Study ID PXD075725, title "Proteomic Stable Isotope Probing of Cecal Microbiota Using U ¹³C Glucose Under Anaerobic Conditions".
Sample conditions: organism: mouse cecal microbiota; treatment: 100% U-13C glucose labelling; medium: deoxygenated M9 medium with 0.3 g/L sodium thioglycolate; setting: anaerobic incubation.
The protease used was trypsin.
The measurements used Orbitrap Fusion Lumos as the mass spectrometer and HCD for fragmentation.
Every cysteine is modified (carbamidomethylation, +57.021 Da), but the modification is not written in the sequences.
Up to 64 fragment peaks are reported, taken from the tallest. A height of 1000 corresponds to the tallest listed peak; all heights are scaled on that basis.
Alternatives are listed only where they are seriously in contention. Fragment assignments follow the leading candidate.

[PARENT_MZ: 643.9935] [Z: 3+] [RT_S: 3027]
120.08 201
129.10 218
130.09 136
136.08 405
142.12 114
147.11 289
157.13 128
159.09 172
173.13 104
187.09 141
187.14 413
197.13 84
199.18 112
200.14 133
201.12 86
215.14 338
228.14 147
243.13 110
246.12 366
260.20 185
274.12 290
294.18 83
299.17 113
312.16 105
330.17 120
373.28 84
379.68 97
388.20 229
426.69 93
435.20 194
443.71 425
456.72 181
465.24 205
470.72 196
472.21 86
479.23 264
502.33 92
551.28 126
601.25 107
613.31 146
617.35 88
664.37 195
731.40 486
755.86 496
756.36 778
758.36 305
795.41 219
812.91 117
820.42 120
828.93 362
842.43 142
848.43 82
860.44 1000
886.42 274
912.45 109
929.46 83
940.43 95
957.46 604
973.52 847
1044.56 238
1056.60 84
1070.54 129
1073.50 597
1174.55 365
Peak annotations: 147.11 (y1 +K) | 260.20 (y2 +I) | 373.28 (y3 +I) | 187.14 (y3(2+)) | 502.33 (y4 +E) | 617.35 (y5 +D) | 731.40 (y6 +N) | 860.44 (y7 +E) | 973.52 (y8 +L) | 1044.56 (y9 +A) | 828.93 (y14(2+)) | 274.12 (b2 +SW) | 758.36 (b6) | 379.68 (b6(2+)) | 886.42 (b7 +Q) | 443.71 (b7(2+)) | 957.46 (b8 +A) | 479.23 (b8(2+)) | 1070.54 (b9 +L) | 129.10 (y1-H2O) | 130.09 (y1-NH3) | 842.43 (y7-H2O) | 820.42 (y14-NH3(2+)) | 435.20 (b7-NH3(2+)) | 940.43 (b8-NH3) | 470.72 (b8-NH3(2+)) | 246.12 (a2) | 929.46 (a8) | 215.14 (int LE-CO) | 243.13 (int LE) | 472.21 (int LEND) | 159.09 (imm W)
Top candidate: SWDRVNQALENDEIIK
Match probability: 99%
Other candidates: none found
Mods: none; Bonds covered: 11 of 15; Precursor neutral mass: 1928.959 Da